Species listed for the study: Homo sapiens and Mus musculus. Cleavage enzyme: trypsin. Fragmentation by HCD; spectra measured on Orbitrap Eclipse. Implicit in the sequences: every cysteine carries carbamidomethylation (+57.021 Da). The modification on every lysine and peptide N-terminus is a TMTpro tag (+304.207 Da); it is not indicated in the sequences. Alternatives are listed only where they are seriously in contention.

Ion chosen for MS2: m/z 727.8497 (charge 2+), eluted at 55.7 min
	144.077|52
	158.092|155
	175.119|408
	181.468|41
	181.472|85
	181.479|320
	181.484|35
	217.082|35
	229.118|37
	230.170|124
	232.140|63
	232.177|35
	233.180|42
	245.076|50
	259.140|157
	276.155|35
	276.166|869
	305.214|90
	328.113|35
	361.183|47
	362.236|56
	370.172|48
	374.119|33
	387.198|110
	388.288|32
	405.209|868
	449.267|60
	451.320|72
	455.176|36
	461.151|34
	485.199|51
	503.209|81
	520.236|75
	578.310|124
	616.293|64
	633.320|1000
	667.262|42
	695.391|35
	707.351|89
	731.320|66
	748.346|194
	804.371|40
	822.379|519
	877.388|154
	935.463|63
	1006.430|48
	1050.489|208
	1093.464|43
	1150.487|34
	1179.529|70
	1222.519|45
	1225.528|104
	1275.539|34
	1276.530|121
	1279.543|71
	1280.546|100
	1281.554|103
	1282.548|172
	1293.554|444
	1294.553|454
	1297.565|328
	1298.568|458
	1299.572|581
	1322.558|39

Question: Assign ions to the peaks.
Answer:
175.119 → y1 +R
276.166 → y2 +T
405.209 → y3 +E
520.236 → y4 +D
633.320 → y5 +L
748.346 → y6 +N[Deamidated]
877.388 → y7 +E
1006.430 → y8 +E
1093.464 → y9 +S
362.236 → b1 +G
449.267 → b2 +S
578.310 → b3 +E
707.351 → b4 +E
822.379 → b5 +N[Deamidated]
935.463 → b6 +L
1050.489 → b7 +D
1179.529 → b8 +E
158.092 → y1-17
259.140 → y2-17
387.198 → y3-18
503.209 → y4-17
616.293 → y5-17
731.320 → y6-17
804.371 → b5-18
217.082 → int. SE
229.118 → int. N[Deamidated]L
245.076 → int. EN[Deamidated]
374.119 → int. EEN[Deamidated]
461.151 → int. SEEN[Deamidated]
305.214 → intact tag

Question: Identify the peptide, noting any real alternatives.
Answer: GSEEN[Deamidated]LDETR
Certainty: 99%

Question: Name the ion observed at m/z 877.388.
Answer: m/z: 877.388 | Ion: y7 | Description: the last 7 residues (ENLDETR), charge 1+

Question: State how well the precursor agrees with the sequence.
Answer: By calculation the m/z is 727.8501, which means an error of -0.6 ppm.

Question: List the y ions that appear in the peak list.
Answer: y1, y2, y3, y4, y5, y6, y7, y8 and y9.